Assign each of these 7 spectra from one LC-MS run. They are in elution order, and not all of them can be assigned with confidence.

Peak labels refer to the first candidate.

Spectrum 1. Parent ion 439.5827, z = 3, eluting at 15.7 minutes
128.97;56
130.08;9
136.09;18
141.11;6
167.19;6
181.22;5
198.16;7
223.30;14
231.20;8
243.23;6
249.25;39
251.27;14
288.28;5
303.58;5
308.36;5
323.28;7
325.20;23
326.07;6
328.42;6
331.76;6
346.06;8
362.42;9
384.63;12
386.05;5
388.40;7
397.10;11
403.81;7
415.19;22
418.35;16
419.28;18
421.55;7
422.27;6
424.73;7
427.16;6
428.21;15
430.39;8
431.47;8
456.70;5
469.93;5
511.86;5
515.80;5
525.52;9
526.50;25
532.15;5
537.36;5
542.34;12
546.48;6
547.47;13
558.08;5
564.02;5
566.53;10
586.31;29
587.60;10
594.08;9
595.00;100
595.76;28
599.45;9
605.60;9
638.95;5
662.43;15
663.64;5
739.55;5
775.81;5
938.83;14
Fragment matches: 362.42 y3+ | 547.47 y4+ | 662.43 y5+ | 331.76 y5++ | 388.40 y6++ | 595.00 y9++ | 397.10 y9+++ | 542.34 b4+ | 328.42 b5++ | 386.05 b6++ | 128.97 y1-H2O+ | 231.20 y2-NH3+ | 249.25 b2-NH3+ | 525.52 b4-NH3+ | 526.50 y8++ or b8-H2O++ | 136.09 immonium Y
Best hit: KHIYIDK[Carbamidomethyl]NTK
Est. probability: 60%
Other possibilities: none
Precursor neutral mass: 1315.726 Da

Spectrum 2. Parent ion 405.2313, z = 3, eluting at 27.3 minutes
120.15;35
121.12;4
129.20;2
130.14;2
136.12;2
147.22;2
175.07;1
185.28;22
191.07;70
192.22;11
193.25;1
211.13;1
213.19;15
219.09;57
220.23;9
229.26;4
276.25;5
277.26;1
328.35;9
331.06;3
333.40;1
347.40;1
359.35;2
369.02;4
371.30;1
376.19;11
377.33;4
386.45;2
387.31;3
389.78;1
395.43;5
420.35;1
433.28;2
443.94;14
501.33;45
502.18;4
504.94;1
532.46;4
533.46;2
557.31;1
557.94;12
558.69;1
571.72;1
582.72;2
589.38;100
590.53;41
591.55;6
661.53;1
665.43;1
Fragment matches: 147.22 y1+ | 395.43 y7++ | 443.94 y8++ | 501.33 y9++ | 557.94 y10++ | 213.19 b2+ | 328.35 b3+ | 129.20 y1-H2O+ | 185.28 a2+
Best hit: VLDPEGK[Carbamidomethyl]GTIK
Est. probability: 55%
Other possibilities: VLDPE[Carbamidomethyl]GKGTIK (15%)
The site of the modification is ambiguous.
Precursor neutral mass: 1212.672 Da

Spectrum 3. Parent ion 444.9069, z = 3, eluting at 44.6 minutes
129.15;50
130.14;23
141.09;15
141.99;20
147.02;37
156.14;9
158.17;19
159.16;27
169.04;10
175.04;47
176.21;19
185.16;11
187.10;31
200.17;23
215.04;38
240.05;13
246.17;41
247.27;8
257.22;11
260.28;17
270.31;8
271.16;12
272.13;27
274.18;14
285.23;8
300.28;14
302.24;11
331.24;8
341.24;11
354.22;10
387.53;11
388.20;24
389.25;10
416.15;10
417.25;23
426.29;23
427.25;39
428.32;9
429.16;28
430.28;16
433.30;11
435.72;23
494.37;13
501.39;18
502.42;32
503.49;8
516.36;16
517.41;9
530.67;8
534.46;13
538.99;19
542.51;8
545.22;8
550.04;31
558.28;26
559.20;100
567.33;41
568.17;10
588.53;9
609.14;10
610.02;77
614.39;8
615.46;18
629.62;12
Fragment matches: 147.02 y1+ | 260.28 y2+ | 502.42 y4+ | 567.33 y8++ | 200.17 b2+ | 558.28 b4+ | 129.15 y1-H2O+ | 388.20 y3+ or y6++ | 159.16 immonium W | 503.49 y4+ isotope
Best hit: AKWD[Carbamidomethyl]SWNKLK
Est. probability: 20%
Other possibilities: AKWDSWNK[Carbamidomethyl]LK (15%); AK[Carbamidomethyl]WDSWNKLK (5%)
The site of the modification is ambiguous.
Precursor neutral mass: 1331.699 Da

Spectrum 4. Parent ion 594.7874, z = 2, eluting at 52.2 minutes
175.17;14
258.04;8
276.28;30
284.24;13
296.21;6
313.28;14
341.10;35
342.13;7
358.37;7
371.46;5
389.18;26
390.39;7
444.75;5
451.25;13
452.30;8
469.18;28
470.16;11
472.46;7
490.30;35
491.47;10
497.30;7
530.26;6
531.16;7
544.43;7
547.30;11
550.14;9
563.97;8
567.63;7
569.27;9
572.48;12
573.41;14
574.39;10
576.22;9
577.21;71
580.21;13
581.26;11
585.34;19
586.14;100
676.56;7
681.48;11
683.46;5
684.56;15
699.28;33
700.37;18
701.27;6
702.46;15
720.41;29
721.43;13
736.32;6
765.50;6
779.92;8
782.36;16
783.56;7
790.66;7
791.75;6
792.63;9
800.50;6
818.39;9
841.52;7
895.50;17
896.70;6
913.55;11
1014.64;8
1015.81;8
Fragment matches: 175.17 y1+ | 276.28 y2+ | 389.18 y3+ | 490.30 y4+ | 296.21 y5++ | 720.41 y6+ | 444.75 y8++ | 469.18 b4+ | 699.28 b6+ | 913.55 b8+ | 284.24 b2-NH3+ | 341.10 b3-NH3+ | 451.25 b4-H2O+ | 580.21 b5-H2O+ | 782.36 b7-H2O+ | 895.50 b8-H2O+ | 586.14 p-H2O++ | 470.16 b4+ isotope | 491.47 y4+ isotope | 700.37 b6+ isotope | 721.43 y6+ isotope | 896.70 b8-H2O+ isotope
Best hit: WNGQ[Ammonia-loss]ETTLTR
Est. probability: 70%
Other possibilities: none
Precursor neutral mass: 1187.560 Da

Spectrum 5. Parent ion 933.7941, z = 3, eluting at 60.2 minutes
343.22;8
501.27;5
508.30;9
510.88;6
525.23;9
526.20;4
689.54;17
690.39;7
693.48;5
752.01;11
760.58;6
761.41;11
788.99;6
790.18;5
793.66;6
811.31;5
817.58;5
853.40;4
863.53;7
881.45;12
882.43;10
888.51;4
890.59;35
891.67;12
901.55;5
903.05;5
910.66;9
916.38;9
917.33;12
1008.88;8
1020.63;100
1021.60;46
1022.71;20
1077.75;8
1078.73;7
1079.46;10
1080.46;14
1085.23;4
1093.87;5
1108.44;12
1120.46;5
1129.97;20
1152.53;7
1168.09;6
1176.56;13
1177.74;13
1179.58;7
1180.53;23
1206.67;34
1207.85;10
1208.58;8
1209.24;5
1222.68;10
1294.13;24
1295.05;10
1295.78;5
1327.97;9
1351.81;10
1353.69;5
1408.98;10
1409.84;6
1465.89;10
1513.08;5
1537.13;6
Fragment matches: 689.54 y7+ | 760.58 y8+ | 510.88 y10++ | 1206.67 y11+ | 1079.46 y20++ | 1179.58 y22++ | 343.22 b3+ | 1093.87 b10+ | 1222.68 b11+ | 1351.81 b12+ | 1408.98 b13+ | 1465.89 b14+ | 890.59 b16++ | 1020.63 y10+ or b18++ | 690.39 y7+ isotope | 1207.85 y11+ isotope | 1409.84 b13+ isotope
Best hit: [Carbamidomethyl]-GVEVTVGHEQEEGGKWPYAGTAEAIK
Est. probability: 25%
Other possibilities: GVE[Carbamidomethyl]VTVGHEQEEGGKWPYAGTAEAIK (5%)
The site of the modification is ambiguous.
Precursor neutral mass: 2798.360 Da

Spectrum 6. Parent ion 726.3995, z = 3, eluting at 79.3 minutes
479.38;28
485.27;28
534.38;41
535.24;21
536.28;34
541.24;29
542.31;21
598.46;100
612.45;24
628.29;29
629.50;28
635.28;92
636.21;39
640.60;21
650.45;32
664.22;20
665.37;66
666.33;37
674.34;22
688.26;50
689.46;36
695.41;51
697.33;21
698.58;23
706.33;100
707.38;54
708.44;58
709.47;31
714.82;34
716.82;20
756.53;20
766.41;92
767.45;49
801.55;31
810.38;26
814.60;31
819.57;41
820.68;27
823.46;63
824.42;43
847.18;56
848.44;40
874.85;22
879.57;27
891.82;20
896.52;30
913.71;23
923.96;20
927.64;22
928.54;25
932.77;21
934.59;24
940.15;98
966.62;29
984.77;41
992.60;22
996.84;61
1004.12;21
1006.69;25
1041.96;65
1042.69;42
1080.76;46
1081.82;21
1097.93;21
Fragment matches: no ion series assigned
Best hit: unknown
Precursor neutral mass: 2176.177 Da

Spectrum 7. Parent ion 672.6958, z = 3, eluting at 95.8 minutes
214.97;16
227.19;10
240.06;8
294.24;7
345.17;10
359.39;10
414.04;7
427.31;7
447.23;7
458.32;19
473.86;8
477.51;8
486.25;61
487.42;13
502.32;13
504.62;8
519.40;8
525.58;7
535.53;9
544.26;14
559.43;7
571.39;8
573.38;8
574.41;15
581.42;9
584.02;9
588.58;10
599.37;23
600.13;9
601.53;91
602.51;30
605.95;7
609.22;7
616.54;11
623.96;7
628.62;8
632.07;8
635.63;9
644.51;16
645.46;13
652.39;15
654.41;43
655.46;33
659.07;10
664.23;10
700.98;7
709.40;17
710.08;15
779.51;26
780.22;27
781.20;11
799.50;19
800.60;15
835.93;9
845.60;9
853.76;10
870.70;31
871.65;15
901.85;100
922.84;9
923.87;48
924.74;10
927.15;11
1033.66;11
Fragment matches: 486.25 y4+ | 599.37 y5+ | 799.50 y7+ | 779.51 y13++ | 901.85 y15++ | 601.53 y15+++ | 214.97 b2+ | 845.60 b7+ | 1033.66 b8+ | 609.22 b10++ | 709.40 b12++ | 581.42 y5-H2O+ | 652.39 y6-H2O+ | 294.24 b3-H2O+ | 870.70 y8+ or b15-NH3++ | 487.42 y4+ isotope
Best hit: ITPFEEKM[Carbamidomethyl]IAEAIPELK
Est. probability: 35%
Other possibilities: ITPFE[Carbamidomethyl]EKMIAEAIPELK (20%); ITPFEEK[Carbamidomethyl]MIAEAIPELK (10%); ITPFEE[Carbamidomethyl]KMIAEAIPELK (5%)
The site of the modification is ambiguous.
Precursor neutral mass: 2015.066 Da

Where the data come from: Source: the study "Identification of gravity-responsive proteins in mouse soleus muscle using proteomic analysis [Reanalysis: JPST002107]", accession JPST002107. Source species: Mus musculus. Sample details: strain: C57BL/6J; material: soleus muscle; treatment: spaceflight. The protein sample was treated with trypsin for digestion. For these measurements the instrument was LTQ Orbitrap Elite. The fragment scans are low resolution (about ±0.5 m/z).